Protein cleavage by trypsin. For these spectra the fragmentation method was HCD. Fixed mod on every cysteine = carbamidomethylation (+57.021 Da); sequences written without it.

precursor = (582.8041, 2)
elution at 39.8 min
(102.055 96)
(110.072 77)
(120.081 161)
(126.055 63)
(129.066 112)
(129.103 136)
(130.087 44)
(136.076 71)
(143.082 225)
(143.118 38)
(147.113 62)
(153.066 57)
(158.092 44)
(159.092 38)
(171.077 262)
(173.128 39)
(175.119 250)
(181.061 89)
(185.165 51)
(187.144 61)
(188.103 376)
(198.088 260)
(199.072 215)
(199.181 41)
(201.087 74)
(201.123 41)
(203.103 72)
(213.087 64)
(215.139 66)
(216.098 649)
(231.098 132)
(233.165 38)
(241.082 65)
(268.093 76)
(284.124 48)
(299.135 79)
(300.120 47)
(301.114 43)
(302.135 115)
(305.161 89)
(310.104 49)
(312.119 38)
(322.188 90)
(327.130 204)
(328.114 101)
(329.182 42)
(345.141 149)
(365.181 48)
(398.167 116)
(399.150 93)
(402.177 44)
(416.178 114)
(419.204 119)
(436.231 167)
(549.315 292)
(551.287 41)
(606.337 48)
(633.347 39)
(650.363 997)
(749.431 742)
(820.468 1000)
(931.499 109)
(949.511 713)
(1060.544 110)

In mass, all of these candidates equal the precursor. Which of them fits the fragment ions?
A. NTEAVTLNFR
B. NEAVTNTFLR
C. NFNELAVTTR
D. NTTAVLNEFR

A, peptide NTEAVTLNFR.

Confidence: 99%
Explained peaks:
- 102.06: immonium E
- 120.08: immonium F
- 158.09: y1-NH3+
- 173.13: int(VT-CO)
- 175.12: y1+
- 187.14: int(TL-CO)
- 188.10: a2+
- 198.09: b2-H2O+
- 199.07: b2-NH3+
- 201.09: int(EA)
- 201.12: int(VT)
- 203.10: int(TE-CO)
- 213.09: int(TE-H2O)
- 215.14: int(TL)
- 216.10: b2+
- 231.10: int(TE)
- 284.12: int(TEA-H2O)
- 302.14: int(TEA)
- 305.16: y2-NH3+
- 322.19: y2+
- 327.13: b3-H2O+
- 328.11: b3-NH3+
- 329.18: int(TLN)
- 345.14: b3+
- 398.17: b4-H2O+
- 399.15: b4-NH3+
- 416.18: b4+
- 419.20: y3-NH3+
- 436.23: y3+
- 549.32: y4+
- 650.36: y5+
- 749.43: y6+
- 820.47: y7+
- 931.50: y8-H2O+
- 949.51: y8+